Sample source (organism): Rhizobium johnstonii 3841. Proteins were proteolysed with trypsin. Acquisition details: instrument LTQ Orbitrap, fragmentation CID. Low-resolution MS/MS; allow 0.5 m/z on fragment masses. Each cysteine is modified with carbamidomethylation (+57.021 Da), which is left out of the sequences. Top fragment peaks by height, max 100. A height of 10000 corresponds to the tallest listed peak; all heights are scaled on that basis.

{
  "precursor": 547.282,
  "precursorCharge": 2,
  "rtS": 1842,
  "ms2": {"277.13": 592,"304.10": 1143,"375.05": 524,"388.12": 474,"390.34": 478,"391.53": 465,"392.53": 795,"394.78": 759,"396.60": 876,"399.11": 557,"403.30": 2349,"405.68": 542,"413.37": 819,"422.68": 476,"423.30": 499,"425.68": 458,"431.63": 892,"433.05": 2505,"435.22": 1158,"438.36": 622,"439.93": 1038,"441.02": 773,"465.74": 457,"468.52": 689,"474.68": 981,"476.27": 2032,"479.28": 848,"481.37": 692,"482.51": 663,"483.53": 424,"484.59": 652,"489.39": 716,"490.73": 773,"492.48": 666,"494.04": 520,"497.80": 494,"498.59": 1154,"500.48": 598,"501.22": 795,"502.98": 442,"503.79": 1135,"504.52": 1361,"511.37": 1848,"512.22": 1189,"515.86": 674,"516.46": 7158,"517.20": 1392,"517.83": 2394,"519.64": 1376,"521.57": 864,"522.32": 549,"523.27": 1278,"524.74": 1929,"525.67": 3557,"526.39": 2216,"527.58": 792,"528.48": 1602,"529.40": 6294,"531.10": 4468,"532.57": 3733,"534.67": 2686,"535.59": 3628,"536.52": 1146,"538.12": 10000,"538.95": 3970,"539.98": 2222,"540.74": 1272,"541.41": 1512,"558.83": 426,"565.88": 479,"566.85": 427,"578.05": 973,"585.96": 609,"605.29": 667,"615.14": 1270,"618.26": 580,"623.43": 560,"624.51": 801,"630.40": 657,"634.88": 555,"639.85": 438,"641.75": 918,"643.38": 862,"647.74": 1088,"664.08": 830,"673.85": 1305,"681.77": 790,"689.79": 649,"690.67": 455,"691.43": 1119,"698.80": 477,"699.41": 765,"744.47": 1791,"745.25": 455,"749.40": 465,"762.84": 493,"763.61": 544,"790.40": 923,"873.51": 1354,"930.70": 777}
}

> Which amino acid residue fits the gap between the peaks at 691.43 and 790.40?
Gap of 98.97 observed, consistent with residue mass 99.07 for valine (V).

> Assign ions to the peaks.
- 304.10: y2
- 403.30: y3
- 516.46: y4
- 744.47: y6
- 873.51: y7
- 479.28: b4
- 691.43: b6
- 790.40: b7
- 538.12: parent-H2O(2+)

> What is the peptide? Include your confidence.
#1 YGEEVIVER (confidence 99%)

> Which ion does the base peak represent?
Peak at m/z 538.12, assigned parent-H2O(2+): the whole peptide after loss of water.

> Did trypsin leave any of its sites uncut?
Zero.